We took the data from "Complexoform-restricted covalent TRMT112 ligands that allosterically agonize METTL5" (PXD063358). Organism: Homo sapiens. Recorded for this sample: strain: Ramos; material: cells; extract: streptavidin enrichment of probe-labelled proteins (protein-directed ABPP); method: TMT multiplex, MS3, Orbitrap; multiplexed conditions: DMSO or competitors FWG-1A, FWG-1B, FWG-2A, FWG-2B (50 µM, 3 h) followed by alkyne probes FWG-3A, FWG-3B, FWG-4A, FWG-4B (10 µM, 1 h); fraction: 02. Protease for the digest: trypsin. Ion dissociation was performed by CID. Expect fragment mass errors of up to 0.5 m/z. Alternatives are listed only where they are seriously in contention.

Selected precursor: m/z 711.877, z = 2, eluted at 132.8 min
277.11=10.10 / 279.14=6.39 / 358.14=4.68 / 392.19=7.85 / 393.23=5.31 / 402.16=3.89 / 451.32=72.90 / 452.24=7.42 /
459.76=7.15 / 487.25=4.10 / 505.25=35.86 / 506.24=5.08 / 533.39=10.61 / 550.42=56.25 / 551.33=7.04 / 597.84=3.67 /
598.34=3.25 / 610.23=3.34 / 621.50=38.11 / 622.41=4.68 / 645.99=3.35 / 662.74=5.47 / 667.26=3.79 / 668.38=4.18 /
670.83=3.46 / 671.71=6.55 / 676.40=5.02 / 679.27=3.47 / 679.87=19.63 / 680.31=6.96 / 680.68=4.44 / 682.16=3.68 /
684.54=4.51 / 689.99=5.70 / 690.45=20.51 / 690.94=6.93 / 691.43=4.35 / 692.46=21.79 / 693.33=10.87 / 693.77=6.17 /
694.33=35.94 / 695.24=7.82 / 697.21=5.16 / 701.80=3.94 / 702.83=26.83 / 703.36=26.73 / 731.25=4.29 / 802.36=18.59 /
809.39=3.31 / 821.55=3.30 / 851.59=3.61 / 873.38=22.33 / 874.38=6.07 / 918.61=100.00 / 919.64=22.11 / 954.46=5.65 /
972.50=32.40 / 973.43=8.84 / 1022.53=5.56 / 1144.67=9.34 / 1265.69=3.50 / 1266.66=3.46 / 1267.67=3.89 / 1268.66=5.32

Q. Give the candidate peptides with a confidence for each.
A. {"IDEM[+15.9949]PEAAVK[+304.2071]": "99%"}

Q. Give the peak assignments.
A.
y6: 918.61
y1: 451.32
y2: 550.42
y3: 621.50
b4: 505.25
b9: 972.50
prec-H2O 2+: 702.83
b8: 873.38
y6 iso1: 919.64
y4: 692.46
b7: 802.36
y4 iso1: 693.33
y2-NH3 or y7 2+: 533.39
b9 iso1: 973.43
y1 iso1: 452.24
y2 iso1: 551.33
b8 iso1: 874.38
b9-H2O: 954.46
b4 iso1: 506.24
y3 iso1: 622.41
b3: 358.14
b6: 731.25
b4-H2O: 487.25
y8 2+: 597.84
y5: 821.55

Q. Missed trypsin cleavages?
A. Count: 0.